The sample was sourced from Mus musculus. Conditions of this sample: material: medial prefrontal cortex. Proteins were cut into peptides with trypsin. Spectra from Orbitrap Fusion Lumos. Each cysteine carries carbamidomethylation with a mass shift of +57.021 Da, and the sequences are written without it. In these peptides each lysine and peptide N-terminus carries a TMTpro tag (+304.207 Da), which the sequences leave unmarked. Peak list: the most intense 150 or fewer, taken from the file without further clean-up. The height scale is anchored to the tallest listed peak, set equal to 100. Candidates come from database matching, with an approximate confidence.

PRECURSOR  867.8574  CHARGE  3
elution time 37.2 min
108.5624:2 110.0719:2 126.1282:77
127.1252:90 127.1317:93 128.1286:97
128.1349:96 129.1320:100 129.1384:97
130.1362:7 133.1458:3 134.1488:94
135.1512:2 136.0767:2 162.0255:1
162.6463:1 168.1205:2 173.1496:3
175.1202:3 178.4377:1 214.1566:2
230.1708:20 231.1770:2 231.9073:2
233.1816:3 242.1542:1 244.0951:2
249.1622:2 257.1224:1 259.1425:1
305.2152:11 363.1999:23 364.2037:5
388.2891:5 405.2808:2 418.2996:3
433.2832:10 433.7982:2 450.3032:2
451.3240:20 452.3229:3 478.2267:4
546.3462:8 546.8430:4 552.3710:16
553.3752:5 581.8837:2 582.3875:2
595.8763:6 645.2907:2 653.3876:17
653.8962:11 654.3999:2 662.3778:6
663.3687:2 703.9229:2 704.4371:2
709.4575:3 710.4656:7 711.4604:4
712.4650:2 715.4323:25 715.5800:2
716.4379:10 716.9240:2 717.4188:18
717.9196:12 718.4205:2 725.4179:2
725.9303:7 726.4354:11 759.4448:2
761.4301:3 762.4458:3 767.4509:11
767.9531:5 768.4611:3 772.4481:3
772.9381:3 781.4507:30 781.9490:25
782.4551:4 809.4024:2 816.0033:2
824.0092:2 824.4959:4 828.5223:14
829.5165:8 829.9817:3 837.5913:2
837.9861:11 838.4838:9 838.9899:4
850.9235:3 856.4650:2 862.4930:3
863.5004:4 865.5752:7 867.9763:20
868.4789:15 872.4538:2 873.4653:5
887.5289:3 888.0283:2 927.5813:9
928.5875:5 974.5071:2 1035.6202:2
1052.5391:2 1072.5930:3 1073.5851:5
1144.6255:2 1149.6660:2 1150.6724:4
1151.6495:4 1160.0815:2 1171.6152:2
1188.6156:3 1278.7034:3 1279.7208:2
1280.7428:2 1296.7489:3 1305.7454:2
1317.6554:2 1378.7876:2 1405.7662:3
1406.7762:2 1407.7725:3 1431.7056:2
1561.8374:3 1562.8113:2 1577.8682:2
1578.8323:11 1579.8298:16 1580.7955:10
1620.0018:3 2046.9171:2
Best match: QKPEVDQQIVIYTK, high
Mods: only the fixed ones; Elemental formula: C100[13C]21H200N22[15N]6O33; Mass error: +5.5 ppm; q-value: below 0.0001; Species: Mus musculus; Observed mass: 2600.550 Da; Order not fixed by the main ion series: Q1-K2, P3-E4
Fragment annotation:
- 126.1282: tag reporter
- 127.1252: tag reporter
- 127.1317: tag reporter
- 128.1286: tag reporter
- 128.1349: tag reporter
- 129.1320: tag reporter
- 129.1384: tag reporter
- 130.1362: tag reporter
- 133.1458: tag reporter
- 134.1488: tag reporter
- 135.1512: tag reporter
- 136.0767: Imm-Y
- 244.0951: int DQ
- 305.2152: tag ion
- 405.2808: a1
- 433.2832: b2^2
- 451.3240: y1
- 452.3229: y1 iso1
- 546.3462: b4^2
- 546.8430: b4^2 iso1
- 552.3710: y2
- 553.3752: y2 iso1
- 595.8763: b5^2
- 653.3876: b6^2
- 715.4323: y3
- 716.4379: y3 iso1
- 717.4188: b7^2
- 717.9196: b7^2 iso1
- 718.4205: b7^2 iso2
- 772.4481: b8-H2O^2
- 772.9381: b8-NH3^2
- 781.4507: b8^2
- 781.9490: b8^2 iso1
- 782.4551: b8^2 iso2
- 828.5223: y4
- 837.5913: a2
- 837.9861: b9^2
- 838.4838: b9^2 iso1
- 838.9899: b9^2 iso2
- 865.5752: b2
- 887.5289: b10^2
- 888.0283: b10^2 iso1
- 927.5813: y5
- 928.5875: y5 iso1
- 1305.7454: b6
Probably mixed in: IEDVTPIPSDSTR/2 at m/z 867.47, with y1 175.1202, y3 363.1999, y4 478.2267, b5 862.4930, y8 872.4538